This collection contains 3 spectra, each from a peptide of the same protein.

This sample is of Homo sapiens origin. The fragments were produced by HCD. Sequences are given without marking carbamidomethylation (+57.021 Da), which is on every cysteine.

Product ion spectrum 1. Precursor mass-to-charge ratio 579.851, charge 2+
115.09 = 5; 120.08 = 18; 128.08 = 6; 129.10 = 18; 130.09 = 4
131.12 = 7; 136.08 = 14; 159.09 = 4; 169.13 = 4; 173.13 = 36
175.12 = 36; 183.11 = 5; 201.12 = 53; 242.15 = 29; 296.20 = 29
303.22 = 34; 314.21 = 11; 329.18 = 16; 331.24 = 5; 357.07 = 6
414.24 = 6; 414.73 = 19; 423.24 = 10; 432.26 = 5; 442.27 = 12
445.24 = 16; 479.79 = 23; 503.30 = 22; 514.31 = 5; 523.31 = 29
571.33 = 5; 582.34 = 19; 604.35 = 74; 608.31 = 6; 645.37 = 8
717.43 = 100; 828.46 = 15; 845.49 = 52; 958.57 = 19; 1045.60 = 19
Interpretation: ISLQLTAEKR 99%
Peak identities: 175.12 is y1, 303.22 is y2, 432.26 is y3, 503.30 is y4, 604.35 is y5, 717.43 is y6, 845.49 is y7, 423.24 is y7++, 958.57 is y8, 479.79 is y8++, 1045.60 is y9, 523.31 is y9++, 201.12 is b2, 314.21 is b3, 442.27 is b4, 828.46 is y7-NH3, 414.73 is y7-NH3++, 514.31 is y9-H2O++, 183.11 is b2-H2O, 296.20 is b3-H2O, 173.13 is a2, 571.33 is p-NH3++, 242.15 is int(LQ), 329.18 is int(SLQ), 414.24 is int(QLTA)

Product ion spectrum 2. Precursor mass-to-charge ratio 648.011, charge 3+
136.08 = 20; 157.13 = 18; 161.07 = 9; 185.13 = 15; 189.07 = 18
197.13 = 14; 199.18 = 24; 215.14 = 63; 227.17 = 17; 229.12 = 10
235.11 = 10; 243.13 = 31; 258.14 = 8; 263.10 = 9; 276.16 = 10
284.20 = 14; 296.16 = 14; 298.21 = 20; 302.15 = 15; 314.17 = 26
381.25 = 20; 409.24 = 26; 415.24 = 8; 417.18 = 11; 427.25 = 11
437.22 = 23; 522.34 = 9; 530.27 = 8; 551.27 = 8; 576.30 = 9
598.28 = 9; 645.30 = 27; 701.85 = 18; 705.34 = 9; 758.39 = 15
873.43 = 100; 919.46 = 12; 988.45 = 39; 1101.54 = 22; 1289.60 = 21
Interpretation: ELAILLGMLDPAEKDEKG 99%
Peak identities: 576.30 is y5, 705.34 is y6, 873.43 is y8, 437.22 is y8++, 988.45 is y9, 1101.54 is y10, 551.27 is y10++, 1289.60 is y12, 645.30 is y12++, 701.85 is y13++, 758.39 is y14++, 243.13 is b2, 314.17 is b3, 427.25 is b4, 296.16 is b3-H2O, 409.24 is b4-H2O, 215.14 is a2, 157.13 is int(LA-CO), 161.07 is int(GM-CO), 185.13 is int(LA), 189.07 is int(GM), 199.18 is int(IL-CO), 227.17 is int(IL), 229.12 is int(LD), 258.14 is int(EK), 284.20 is int(LLG), 298.21 is int(LAI), 302.15 is int(LGM), 415.24 is int(LLGM), 417.18 is int(GMLD)

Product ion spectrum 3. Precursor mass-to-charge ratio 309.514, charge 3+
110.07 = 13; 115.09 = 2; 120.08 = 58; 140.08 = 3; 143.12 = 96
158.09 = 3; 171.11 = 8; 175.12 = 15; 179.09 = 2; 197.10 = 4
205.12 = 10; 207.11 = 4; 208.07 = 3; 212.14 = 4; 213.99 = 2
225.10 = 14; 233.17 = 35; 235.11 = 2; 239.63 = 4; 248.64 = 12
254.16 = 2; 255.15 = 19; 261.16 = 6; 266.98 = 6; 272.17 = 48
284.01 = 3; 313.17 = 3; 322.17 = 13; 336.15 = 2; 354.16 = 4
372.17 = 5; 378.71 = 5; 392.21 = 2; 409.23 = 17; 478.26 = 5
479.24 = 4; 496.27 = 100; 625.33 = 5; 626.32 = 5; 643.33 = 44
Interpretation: GILFSHPR 99%
Peak identities: 175.12 is y1, 272.17 is y2, 409.23 is y3, 205.12 is y3++, 496.27 is y4, 248.64 is y4++, 643.33 is y5, 322.17 is y5++, 378.71 is y6++, 171.11 is b2, 158.09 is y1-NH3, 254.16 is y2-H2O, 255.15 is y2-NH3, 392.21 is y3-NH3, 478.26 is y4-H2O, 479.24 is y4-NH3, 239.63 is y4-H2O++, 625.33 is y5-H2O, 313.17 is y5-H2O++, 143.12 is a2, 197.10 is int(SH-CO), 207.11 is int(FS-CO), 225.10 is int(SH), 233.17 is int(LF-CO), 235.11 is int(FS), 261.16 is int(LF), 354.16 is int(FSH-H2O), 372.17 is int(FSH), 110.07 is imm. H, 120.08 is imm. F

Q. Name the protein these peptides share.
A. Peroxiredoxin-6 (PRDX6, P30041).

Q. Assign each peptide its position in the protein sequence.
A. GILFSHPR (34-41), ELAILLGMLDPAEKDEKG (109-126), ISLQLTAEKR (165-174).

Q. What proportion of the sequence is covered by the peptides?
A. 16% coverage, from 36 of 224 residues.